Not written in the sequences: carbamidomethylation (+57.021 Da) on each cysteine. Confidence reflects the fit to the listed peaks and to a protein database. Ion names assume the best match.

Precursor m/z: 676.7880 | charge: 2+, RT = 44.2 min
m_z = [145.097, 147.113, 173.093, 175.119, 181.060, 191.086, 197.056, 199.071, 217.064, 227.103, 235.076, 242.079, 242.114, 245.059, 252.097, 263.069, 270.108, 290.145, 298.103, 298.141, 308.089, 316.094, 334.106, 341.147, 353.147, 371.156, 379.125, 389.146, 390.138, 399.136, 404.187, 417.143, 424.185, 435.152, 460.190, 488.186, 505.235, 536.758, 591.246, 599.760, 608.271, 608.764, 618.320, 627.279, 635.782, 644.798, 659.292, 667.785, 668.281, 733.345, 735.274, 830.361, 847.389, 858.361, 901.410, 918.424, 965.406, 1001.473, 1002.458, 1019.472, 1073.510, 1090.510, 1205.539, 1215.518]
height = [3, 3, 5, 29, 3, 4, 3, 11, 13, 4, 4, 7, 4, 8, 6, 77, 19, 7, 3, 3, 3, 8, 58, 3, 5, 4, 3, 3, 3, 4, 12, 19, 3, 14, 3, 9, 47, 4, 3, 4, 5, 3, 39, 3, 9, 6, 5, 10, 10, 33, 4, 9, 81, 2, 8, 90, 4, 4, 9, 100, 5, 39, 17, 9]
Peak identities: 175.119 -> y1, 290.145 -> y2, 404.187 -> y3, 505.235 -> y4, 618.320 -> y5, 733.345 -> y6, 847.389 -> y7, 918.424 -> y8, 1019.472 -> y9, 1090.510 -> y10, 1205.539 -> y11, 263.069 -> b2, 334.106 -> b3, 435.152 -> b4, 830.361 -> y7-NH3, 536.758 -> y10-H2O^2, 199.071 -> b2-CH4SO, 245.059 -> b2-H2O, 270.108 -> b3-CH4SO, 316.094 -> b3-H2O, 371.156 -> b4-CH4SO, 417.143 -> b4-H2O, 235.076 -> a2, 667.785 -> p-H2O^2, 668.281 -> p-NH3^2, 145.097 -> internal AT-CO, 173.093 -> internal AT
ID: M(ox)DATANDITNDR
Est. probability: 0.99
Alternatives: none
Formula: C51H85N17O24S
Error: -4.4 ppm
Explained intensity: 81%
Backbone bonds with an ion: 11 of 11
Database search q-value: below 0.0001
Stretches of unproven order: none

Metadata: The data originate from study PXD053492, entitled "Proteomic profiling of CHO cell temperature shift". Sample species: Cricetulus griseus. The sample: strain: CHO-K1 (monoclonal antibody producing); material: cells; medium: SFM-II; treatment: temperature shift to 31 °C. enzyme=trypsin. Fragmentation was carried out by HCD, with Orbitrap Eclipse as the instrument.